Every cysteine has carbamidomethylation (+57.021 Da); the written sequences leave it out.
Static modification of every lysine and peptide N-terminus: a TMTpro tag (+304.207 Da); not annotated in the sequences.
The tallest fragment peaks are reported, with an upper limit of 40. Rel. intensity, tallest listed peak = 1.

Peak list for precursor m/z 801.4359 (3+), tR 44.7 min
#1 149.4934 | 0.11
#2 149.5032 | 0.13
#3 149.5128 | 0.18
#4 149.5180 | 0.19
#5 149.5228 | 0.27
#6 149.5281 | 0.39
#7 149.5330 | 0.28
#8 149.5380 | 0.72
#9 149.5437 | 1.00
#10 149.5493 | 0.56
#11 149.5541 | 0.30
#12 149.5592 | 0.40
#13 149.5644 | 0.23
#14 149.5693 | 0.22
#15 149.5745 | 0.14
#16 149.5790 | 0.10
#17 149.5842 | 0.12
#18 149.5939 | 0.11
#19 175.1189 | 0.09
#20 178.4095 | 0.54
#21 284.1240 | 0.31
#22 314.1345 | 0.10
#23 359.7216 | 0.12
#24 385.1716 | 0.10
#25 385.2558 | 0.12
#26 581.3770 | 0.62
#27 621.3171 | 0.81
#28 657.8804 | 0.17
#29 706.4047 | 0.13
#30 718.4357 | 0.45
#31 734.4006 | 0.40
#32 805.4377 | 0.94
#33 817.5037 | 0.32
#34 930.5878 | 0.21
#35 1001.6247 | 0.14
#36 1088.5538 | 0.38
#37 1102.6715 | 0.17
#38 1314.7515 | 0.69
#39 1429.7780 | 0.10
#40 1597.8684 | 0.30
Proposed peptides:
1. DSNIAPADPDTAIVHPVPIR: 0.99
Molecular formula: C100[13C]7H173N27[15N]2O33; Error: -2.8 ppm; Intensity explained: 53%; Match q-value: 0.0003; From protein: RalBP1-associated Eps domain-containing protein 1 (REPS1, Q96D71); Residues: 438-457; Organism: Homo sapiens; Measured neutral mass: 2401.286 Da; Cleavage: one end was not made by the enzyme; Residues whose order the peaks leave open: D1-N3, P6-A7, P9-D10, P16-V17, P18-I19
Peak assignments: b5 (805.4377); b3 (621.3171); y12 (1314.7515); y5 (581.3770); y6 (718.4357); b4 (734.4006); b8 (1088.5538); y7 (817.5037); int PAD (284.1240); y15 (1597.8684); y8 (930.5878); y10 (1102.6715); y12++ (657.8804); y9 (1001.6247); a4 (706.4047); y6++ (359.7216); y3 (385.2558); int PDT (314.1345); int PDTA (385.1716); y13 (1429.7780); y1 (175.1189)

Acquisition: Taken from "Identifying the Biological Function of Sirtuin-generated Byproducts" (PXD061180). The sample was taken from Homo sapiens. Sample conditions: strain: HCT116; material: cell lysate; extract: soluble fraction after 48-58 °C heat gradient; multiplexed treatments: water control, O-acetyl-ADP-ribose, ADP-ribose, nicotinamide, NAD, AMP (1 mM each). The protease here was trypsin. Instrument: Orbitrap Fusion Lumos; fragmentation: HCD.